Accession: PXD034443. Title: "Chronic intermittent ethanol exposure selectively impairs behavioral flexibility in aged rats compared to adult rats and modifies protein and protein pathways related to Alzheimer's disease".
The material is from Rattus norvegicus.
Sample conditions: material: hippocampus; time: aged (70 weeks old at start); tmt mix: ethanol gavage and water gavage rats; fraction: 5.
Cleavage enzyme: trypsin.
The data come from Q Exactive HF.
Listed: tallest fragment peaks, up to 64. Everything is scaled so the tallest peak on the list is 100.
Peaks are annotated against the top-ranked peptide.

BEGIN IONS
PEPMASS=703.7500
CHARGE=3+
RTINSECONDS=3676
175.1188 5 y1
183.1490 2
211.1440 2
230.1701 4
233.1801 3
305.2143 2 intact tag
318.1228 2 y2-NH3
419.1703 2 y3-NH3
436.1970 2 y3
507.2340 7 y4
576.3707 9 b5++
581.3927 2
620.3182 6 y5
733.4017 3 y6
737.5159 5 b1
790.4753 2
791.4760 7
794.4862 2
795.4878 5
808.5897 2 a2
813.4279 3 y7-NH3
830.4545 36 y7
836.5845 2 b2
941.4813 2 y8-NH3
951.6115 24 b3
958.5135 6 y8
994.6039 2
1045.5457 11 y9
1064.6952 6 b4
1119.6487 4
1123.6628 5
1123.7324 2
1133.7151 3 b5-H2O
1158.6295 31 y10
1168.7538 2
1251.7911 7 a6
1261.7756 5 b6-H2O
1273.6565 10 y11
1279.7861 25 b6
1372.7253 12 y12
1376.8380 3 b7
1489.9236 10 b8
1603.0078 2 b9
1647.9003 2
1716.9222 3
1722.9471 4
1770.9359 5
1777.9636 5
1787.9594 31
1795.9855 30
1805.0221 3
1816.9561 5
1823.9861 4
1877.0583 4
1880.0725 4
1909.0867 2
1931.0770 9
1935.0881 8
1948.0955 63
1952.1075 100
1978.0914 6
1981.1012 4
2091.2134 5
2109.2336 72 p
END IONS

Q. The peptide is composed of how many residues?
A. Number of residues: 13.

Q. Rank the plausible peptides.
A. [+304.2071]-K[+304.2071]VDLSQPLIATC[+57.0215]R (prob. 0.99)

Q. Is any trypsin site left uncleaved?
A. 1, namely after K1.

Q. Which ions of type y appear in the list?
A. y1, y3, y4, y5, y6, y7, y8, y9, y10, y11 and y12.

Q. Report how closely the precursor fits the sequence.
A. The theoretical value, m/z 703.7497, yields a relative error of +0.4 ppm.